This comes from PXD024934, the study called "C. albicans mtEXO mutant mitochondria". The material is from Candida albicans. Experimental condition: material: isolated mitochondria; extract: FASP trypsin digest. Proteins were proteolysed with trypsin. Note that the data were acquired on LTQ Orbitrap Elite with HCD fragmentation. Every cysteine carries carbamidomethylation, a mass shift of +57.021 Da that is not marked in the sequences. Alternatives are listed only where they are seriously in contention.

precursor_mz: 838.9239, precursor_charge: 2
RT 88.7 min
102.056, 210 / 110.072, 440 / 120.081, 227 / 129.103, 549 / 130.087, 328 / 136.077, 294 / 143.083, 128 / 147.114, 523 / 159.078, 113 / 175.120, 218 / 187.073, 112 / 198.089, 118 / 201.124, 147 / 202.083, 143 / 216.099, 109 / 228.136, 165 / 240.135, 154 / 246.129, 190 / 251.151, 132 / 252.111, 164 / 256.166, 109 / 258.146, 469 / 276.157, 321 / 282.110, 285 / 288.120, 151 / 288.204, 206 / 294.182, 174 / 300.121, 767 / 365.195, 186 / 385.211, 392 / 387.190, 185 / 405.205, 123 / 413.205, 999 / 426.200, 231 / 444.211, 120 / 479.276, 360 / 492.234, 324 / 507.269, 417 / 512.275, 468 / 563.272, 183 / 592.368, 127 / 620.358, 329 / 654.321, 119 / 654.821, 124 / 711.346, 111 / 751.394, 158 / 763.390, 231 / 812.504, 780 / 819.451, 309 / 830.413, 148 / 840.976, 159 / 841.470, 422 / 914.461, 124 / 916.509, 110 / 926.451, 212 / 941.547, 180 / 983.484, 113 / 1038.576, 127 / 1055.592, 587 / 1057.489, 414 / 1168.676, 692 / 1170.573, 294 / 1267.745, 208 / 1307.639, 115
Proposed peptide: AALNHLMYSLASEEK
P(correct): 0.99
Modifications: none
Precursor mass error: +5.5 ppm
Backbone bonds with an ion: 12 of 14
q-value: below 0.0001
Order not shown by the fragments: S9-L10
Assigned peaks: 147.114 y1, 276.157 y2, 405.205 y3, 492.234 y4, 563.272 y5, 763.390 y7, 926.451 y8, 1057.489 y9, 1170.573 y10, 1307.639 y11, 654.321 y11²⁺, 711.346 y12²⁺, 143.083 b2, 256.166 b3, 507.269 b5, 620.358 b6, 751.394 b7, 914.461 b8, 129.103 y1-H2O, 130.087 y1-NH3, 258.146 y2-H2O, 387.190 y3-H2O, 983.484 b9-H2O, 479.276 a5, 830.413 p-NH3²⁺, 288.120 int(ASE), 365.195 int(LNH), 102.056 imm. E, 110.072 imm. H, 136.077 imm. Y, 654.821 y11²⁺ isotope